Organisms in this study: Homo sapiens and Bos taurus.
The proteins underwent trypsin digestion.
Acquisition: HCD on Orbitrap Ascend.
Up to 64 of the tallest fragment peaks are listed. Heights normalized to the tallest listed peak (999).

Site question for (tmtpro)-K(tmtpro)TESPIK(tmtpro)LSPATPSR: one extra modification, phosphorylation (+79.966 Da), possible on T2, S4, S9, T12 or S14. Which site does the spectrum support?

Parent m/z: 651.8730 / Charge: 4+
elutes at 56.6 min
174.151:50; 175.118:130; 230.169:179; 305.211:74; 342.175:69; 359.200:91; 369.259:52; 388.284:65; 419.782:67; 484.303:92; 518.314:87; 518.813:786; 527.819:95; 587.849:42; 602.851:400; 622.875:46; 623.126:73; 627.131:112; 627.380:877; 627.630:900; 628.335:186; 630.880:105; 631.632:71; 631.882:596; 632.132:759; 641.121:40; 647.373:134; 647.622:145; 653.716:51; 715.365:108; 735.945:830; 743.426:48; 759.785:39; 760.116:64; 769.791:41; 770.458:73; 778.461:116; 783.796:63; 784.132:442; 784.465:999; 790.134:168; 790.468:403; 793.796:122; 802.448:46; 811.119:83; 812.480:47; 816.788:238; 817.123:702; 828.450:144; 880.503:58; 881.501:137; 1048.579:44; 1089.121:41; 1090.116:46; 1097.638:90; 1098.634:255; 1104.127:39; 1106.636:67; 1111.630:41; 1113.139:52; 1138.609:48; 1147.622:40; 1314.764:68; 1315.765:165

Fits S4, not T2: b2++ at 419.782 and b3++ at 484.303. The site that agrees with y7 at 715.365, y11++ at 735.945 and y8 at 828.450 is S4 and not S9. For y6 at 628.335, y11++ at 735.945 and y8 at 828.450, S4 gives a match and placement on T12 gives none. Result: site S4, (tmtpro)-K(tmtpro)TES(ph)PIK(tmtpro)LSPATPSR.

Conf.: firm, 99%
Annotation: 627.630: p-H3PO4++++ iso1; 627.380: p-H3PO4++++; 735.945: y11++; 518.813: b4-H3PO4++; 628.335: y6; 647.622: p-NH3++++; 828.450: y8; 647.373: p-H2O++++; 175.118: y1; 715.365: y7; 630.880: y9++; 484.303: b3++; 359.200: y3; 305.211: cleaved tag; 770.458: y12-H3PO4++; 342.175: y3-NH3; 419.782: b2++; 880.503: b7-NH3++; 369.259: b1++